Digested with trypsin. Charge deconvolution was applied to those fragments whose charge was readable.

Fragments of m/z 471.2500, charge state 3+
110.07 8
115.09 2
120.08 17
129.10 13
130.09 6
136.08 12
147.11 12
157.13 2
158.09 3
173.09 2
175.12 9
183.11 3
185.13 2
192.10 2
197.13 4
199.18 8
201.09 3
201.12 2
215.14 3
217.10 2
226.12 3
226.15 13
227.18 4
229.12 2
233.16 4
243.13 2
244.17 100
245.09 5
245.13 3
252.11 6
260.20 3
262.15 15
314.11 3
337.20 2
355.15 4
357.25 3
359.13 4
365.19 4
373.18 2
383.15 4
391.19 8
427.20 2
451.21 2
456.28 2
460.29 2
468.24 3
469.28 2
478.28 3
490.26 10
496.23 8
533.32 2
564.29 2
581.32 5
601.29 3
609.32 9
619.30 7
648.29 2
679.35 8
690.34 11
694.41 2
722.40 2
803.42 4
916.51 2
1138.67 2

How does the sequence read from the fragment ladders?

The precursor's neutral mass is 1410.728 Da, given m/z 471.2500 and charge 3+.

The y ions, taken from the C-terminus, build up from water plus a proton (19.018):
y1 175.12: +156.10 = R
y2 262.15: +87.03 = S
y3 391.19: +129.04 = E
y4 490.26: +99.07 = V
y5 619.30: +129.04 = E
y6 690.34: +71.04 = A
y7 803.42: +113.08 = L/I
y8 916.51: +113.09 = L/I
Delta (MH+ - last y): 495.23 = a stretch of undetermined residues

b series | from N-terminus | start H+ (1.007):
b 383.15: +382.14 = a stretch of undetermined residues
b 496.23: +113.08 = L/I
b 609.32: +113.09 = L/I
b 722.40: +113.08 = L/I

Result: [gap 382.14]LLLAEVESR, incomplete where a mass is shown. Each L may be isoleucine.

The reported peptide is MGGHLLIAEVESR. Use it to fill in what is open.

382.14: MGGH, 382.142 by calculation
Calculated mass 1410.729 Da; observed 1410.728 Da.

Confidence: 99%
Annotation: y(1) 175.12, y(2) 262.15, y(3) 391.19, y(4) 490.26, y(5) 619.30, y(6) 690.34, y(7) 803.42, y(8) 916.51, b(4) 383.15, b(5) 496.23, b(6) 609.32, b(7) 722.40, y(1)-17 158.09, y(2)-17 245.13, y(3)-18 373.18, y(5)-18 601.29, a(4) 355.15, a(5) 468.24, a(6) 581.32, a(7) 694.41, int. GGH 252.11, int. GGHL 365.19, imm. H 110.07